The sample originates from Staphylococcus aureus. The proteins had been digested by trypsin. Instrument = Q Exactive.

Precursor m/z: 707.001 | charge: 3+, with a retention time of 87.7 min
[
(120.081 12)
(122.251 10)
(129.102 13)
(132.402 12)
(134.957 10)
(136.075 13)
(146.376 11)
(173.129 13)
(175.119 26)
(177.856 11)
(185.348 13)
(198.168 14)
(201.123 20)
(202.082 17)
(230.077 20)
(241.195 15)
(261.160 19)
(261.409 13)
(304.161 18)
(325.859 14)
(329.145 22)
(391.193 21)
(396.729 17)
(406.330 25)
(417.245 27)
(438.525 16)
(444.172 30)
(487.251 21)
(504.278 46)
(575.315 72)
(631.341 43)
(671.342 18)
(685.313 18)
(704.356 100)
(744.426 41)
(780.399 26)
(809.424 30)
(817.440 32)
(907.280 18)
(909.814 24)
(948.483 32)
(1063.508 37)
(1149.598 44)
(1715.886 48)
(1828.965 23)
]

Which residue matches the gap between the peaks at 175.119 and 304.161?
With a residue mass of 129.043, glutamate (E) matches the gap of 129.042.

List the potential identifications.
NDVDLQEEIDMLEASLER
Reliability: 99%
Other possibilities: none in contention

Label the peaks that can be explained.
y1 175.119; y2 304.161; y3 417.245; y4 504.278; y5 575.315; y6 704.356; y7 817.440; y8 948.483; y9 1063.508; b2 230.077; b3 329.145; b4 444.172; b6 685.313; y4-NH3 487.251; a2 202.082; int(SL-CO) 173.129; int(SL) 201.123

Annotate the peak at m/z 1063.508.
The signal at m/z 1063.508 corresponds to y9, namely the last 9 residues (DMLEASLER), charge 1+.